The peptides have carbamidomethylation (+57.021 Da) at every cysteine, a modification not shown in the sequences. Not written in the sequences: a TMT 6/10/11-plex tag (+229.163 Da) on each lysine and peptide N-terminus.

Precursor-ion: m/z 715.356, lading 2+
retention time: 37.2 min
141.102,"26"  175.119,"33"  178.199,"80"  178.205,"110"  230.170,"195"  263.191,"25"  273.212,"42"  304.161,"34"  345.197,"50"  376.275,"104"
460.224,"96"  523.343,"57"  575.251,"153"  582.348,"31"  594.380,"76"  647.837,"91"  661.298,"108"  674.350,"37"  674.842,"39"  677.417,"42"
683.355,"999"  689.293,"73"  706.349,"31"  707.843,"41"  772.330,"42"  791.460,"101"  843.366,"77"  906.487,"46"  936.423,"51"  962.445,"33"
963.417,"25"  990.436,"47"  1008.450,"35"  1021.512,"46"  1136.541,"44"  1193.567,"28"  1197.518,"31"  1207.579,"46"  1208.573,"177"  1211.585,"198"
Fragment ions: 376.275 -> y1 +K | 523.343 -> y2 +F | 594.380 -> y3 +A | 345.197 -> b1 +D | 460.224 -> b2 +D | 575.251 -> b3 +D | 689.293 -> b4 +N | 677.417 -> y4-CH4SO | 791.460 -> y5-CH4SO | 906.487 -> y6-CH4SO | 1021.512 -> y7-CH4SO | 772.330 -> b5-CH4SO | 843.366 -> b6-CH4SO | 990.436 -> b7-CH4SO | 661.298 -> a4 | 683.355 -> p-CH4SO^2 | 706.349 -> p-H2O^2 | 230.170 -> tag ion
Candidate peptides:
  DDDNM[+15.9949]AFK (almost certain, 99%)
Chemical formula: C55[13C]8H98N12[15N]2O21S
Monoisotopic mass: 1428.6961 Da
Matched intensity: 65%
Bonds covered: 7 of 7
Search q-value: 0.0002
Protein match: Monocarboxylate transporter 10 (Slc16a10, Q3U9N9)
Position in protein: 103-110
Organism: Mus musculus
Precursor neutral mass: 1428.697 Da

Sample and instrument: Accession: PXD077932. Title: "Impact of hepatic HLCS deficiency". The sample was taken from Mus musculus. Sample conditions: run type: fraction series; material: liver; genotype: Hlcs floxed; time: 24 h fasted; tmt mix: eGFP-injected control and iCre-injected Hlcs liver knockout; fraction: 24. Proteolysis was carried out with trypsin. The measurements used Orbitrap Fusion Lumos as the mass spectrometer and HCD for fragmentation.